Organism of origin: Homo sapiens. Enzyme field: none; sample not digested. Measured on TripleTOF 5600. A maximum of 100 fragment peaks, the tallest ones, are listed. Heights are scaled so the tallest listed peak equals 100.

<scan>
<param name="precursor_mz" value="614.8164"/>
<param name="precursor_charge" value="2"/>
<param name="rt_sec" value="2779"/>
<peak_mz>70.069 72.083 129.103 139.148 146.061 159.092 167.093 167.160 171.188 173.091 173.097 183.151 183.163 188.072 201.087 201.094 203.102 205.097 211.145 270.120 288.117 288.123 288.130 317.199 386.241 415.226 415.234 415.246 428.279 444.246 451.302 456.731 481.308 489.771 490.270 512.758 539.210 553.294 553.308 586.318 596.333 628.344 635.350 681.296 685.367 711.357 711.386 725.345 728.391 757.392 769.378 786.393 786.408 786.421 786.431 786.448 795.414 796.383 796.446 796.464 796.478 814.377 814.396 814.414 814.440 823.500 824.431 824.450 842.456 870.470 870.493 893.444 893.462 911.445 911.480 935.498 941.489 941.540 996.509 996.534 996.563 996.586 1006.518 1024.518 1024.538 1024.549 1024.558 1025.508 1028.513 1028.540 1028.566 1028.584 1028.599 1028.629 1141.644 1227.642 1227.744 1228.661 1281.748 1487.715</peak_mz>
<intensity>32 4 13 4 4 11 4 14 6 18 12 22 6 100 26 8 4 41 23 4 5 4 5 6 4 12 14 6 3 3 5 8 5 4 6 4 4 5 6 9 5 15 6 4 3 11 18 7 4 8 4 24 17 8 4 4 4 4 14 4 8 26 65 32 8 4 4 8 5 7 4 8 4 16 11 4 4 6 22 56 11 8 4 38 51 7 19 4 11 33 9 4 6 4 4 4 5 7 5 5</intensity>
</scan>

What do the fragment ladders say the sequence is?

The precursor sits at m/z 614.8164 with charge 2+, so the neutral mass is 1227.618 Da.

Start at 19.018 (water plus a proton) and follow the y series from the C-terminus:
y1 205.097: +186.079 = W
y3 415.234: +210.137 = maybe L/I + P; order not shown
y? 757.392: +342.158 = a stretch of undetermined residues
y? 870.493: +113.101 = L/I
Mass difference, last y ion to MH+: 358.13 = a stretch of undetermined residues

b series, read from the N-terminus, starting from a proton (1.007):
b2 201.087: +200.080 = maybe A + E, or C + P; order not shown
b3 288.117: +87.030 = S
b? 628.344: +340.227 = a stretch of undetermined residues
b? 685.367: +57.023 = G
b? 814.414: +129.047 = E
b? 1024.538: +210.124 = maybe L/I + P; order not shown
What remains between the final b ion and the whole peptide (MH+, less water)? 186.08 = W

The complement of y 870.493 lies 71.02 from b 288.117: A
The complement of y 757.392 lies 156.10 from b 628.344: R

Result: [200.080]SALRGE[210.124]W, incomplete where a mass is shown. Each L may be isoleucine.

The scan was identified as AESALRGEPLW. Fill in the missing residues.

AE weighs 200.080, for the gap of 200.080.
PL weighs 210.137, for the gap of 210.124.
Whole peptide: calculated 1227.625 Da, measured 1227.618.

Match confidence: 0.99
Fragment matches:
1024.538  b10
205.097  y1
1028.540  y9
814.414  b8
201.087  b2
173.091  a2
786.408  a8
911.445  b9
628.344  b6
415.234  y3
159.092  immonium W
757.392  y6
893.444  b9-H2O
288.117  b3
1006.518  b10-H2O
796.383  b8-H2O
870.493  y7
685.367  b7